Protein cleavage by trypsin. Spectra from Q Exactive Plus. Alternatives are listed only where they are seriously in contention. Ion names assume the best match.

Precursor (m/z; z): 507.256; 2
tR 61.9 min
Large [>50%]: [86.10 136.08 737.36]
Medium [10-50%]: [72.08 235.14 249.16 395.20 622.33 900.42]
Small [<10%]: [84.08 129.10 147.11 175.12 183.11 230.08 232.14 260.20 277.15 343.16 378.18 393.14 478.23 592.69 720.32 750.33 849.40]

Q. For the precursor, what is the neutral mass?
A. 1012.497 Da; that is (m/z − 1.00728) times 2.

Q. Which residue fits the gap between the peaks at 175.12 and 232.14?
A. A gap of 57.02 fits glycine (G), residue mass 57.02.

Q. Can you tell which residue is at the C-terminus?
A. R, arginine.

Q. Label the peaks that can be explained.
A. 86.10 immonium L/I | 136.08 immonium Y | 175.12 y1 | 230.08 DN internal | 232.14 y2 | 249.16 a2 | 277.15 b2 | 343.16 DNL internal | 378.18 y3-NH3 | 393.14 YDN internal | 395.20 y3 | 622.33 y5 | 720.32 y6-NH3 | 737.36 y6 | 900.42 y7

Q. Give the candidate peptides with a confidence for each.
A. IYDNLYGR [99%]

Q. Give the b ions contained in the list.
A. b2.